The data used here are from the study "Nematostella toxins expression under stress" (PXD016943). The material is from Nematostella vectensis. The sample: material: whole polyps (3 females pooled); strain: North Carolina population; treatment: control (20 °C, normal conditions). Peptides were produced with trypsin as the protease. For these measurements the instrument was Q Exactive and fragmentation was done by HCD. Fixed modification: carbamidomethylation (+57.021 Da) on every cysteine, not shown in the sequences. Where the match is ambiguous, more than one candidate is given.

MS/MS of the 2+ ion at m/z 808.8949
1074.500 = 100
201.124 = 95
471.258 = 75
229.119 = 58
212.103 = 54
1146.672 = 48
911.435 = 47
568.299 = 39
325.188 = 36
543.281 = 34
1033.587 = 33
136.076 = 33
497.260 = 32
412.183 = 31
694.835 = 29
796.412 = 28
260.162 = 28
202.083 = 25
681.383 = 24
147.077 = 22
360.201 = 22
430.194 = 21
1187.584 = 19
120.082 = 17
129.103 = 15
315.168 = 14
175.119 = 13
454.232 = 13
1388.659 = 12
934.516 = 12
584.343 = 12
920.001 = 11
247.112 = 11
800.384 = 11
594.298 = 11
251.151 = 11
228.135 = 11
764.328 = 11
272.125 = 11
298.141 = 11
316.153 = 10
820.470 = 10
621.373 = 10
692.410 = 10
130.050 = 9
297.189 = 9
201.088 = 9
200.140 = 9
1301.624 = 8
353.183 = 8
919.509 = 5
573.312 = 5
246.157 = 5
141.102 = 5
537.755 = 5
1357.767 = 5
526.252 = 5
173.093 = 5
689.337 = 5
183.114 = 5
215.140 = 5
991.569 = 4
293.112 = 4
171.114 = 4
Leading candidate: DISNLYDDIAHNAR
Probability: 99%
Mods: none
Calculated monoisotopic mass: 1615.7590 Da
Precursor error: +10.0 ppm
Intensity explained: 59%
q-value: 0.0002
Protein: Talin (NEMVEDRAFT_v1g159935, A7RL15)
Taxon: Nematostella vectensis
Stretches of unproven order: D1-I2
Marked peaks:
mz,ion
175.119,y1
246.157,y2
360.201,y3
497.260,y4
568.299,y5
681.383,y6
796.412,y7
911.435,y8
1074.500,y9
537.755,y9^2
1187.584,y10
594.298,y10^2
1301.624,y11
1388.659,y12
694.835,y12^2
229.119,b2
316.153,b3
430.194,b4
543.281,b5
298.141,b3-H2O
412.183,b4-H2O
526.252,b5-NH3
201.124,a2
800.384,precursor-NH3^2
200.140,internal-NL-CO
202.083,internal-SN
228.135,internal-NL
315.168,internal-ISN
136.076,immonium Y